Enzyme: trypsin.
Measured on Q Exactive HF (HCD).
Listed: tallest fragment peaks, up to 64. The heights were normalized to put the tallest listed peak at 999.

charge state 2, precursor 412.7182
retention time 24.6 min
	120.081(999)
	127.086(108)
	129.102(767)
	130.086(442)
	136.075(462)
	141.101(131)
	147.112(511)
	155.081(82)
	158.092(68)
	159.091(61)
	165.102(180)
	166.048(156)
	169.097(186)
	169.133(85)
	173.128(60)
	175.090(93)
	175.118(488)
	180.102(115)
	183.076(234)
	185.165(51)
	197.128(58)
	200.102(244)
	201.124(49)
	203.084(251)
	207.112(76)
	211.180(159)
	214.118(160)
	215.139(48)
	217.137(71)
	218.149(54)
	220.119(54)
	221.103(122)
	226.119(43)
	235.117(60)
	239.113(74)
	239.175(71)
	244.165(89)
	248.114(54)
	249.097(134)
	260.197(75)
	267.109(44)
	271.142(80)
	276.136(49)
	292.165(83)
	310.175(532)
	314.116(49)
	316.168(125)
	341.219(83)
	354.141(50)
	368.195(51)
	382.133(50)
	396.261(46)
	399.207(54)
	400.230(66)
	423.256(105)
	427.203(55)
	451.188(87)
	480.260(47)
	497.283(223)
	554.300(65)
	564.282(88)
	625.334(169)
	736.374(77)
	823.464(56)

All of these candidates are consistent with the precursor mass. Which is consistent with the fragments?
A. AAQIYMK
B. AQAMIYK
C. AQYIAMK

Best fit: B
b and y ions matched in the spectrum: 3 for A, 7 for B and 3 for C.

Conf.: 99%
Fragment ions: {"y1-H2O": 129.10, "y2": 310.18, "y1": 147.11, "imm Y": 136.08, "y1-NH3": 130.09, "b2": 200.10, "b2-NH3": 183.08, "y5": 625.33, "int AMI": 316.17, "y3": 423.26, "y2-H2O": 292.17, "b3": 271.14, "y6-NH3": 736.37, "y4": 554.30}